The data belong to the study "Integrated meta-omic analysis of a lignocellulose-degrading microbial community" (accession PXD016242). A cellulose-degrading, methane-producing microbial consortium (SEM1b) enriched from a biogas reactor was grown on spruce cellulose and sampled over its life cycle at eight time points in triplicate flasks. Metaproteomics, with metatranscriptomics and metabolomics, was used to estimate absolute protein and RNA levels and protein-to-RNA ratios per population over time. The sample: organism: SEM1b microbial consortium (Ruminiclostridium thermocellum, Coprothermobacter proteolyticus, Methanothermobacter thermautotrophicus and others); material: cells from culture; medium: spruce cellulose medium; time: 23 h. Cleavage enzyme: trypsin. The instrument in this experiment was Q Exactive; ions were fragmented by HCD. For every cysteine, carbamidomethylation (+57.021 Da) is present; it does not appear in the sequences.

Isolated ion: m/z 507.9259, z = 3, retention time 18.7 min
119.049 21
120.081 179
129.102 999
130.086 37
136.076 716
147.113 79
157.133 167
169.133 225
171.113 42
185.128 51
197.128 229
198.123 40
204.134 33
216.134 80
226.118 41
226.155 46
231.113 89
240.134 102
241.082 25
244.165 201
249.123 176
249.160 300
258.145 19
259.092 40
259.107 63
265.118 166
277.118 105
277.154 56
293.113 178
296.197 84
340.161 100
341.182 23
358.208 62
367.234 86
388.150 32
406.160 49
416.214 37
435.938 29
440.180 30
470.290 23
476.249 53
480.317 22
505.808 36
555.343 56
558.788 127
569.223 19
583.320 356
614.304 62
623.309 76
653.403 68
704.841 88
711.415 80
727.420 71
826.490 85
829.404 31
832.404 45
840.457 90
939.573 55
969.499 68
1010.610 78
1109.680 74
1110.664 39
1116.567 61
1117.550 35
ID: IYEFEEKPQNPK (0.99)
Mods: none; Molecular formula: C70H104N16O22; Calculated monoisotopic mass: 1520.7511 Da; Intensity explained: 58%; Bond coverage: 10 of 11; Source protein: Glucose-1-phosphate adenylyltransferase (glgC, A3DK82); Location: 175-186; Species: Acetivibrio thermocellus
Fragment assignments:
119.049 21 n/a
120.081 179 imm. F
129.102 999 y1-H2O
130.086 37 y1-NH3
136.076 716 imm. Y
147.113 79 y1
157.133 167 n/a
169.133 225 n/a
171.113 42 n/a
185.128 51 n/a
197.128 229 n/a
198.123 40 n/a
204.134 33 n/a
216.134 80 n/a
226.118 41 n/a
226.155 46 y2-H2O
231.113 89 n/a
240.134 102 n/a
241.082 25 n/a
244.165 201 y2
249.123 176 n/a
249.160 300 a2
258.145 19 n/a
259.092 40 n/a
259.107 63 n/a
265.118 166 n/a
277.118 105 n/a
277.154 56 b2
293.113 178 n/a
296.197 84 n/a
340.161 100 internal PQN
341.182 23 y3-NH3
358.208 62 y3
367.234 86 n/a
388.150 32 internal EFE-H2O
406.160 49 internal EFE
416.214 37 n/a
435.938 29 n/a
440.180 30 internal YEF
470.290 23 n/a
476.249 53 y8-H2O^2+
480.317 22 n/a
505.808 36 n/a
555.343 56 n/a
558.788 127 y9^2+
569.223 19 internal YEFE
583.320 356 y5
614.304 62 y10-H2O^2+
623.309 76 y10^2+
653.403 68 n/a
704.841 88 y11^2+
711.415 80 y6
727.420 71 n/a
826.490 85 n/a
829.404 31 n/a
832.404 45 n/a
840.457 90 y7
939.573 55 n/a
969.499 68 y8
1010.610 78 n/a
1109.680 74 n/a
1110.664 39 n/a
1116.567 61 y9
1117.550 35 n/a
Probable co-eluting peptide: SKPVVAIVGRPNVGK, 3+, precursor 507.65. Ions: 204.134 = y2 | 216.134 = b2 | 727.420 = y7 | 826.490 = y8 | 939.573 = y9 | 1010.610 = y10 | 1109.680 = y11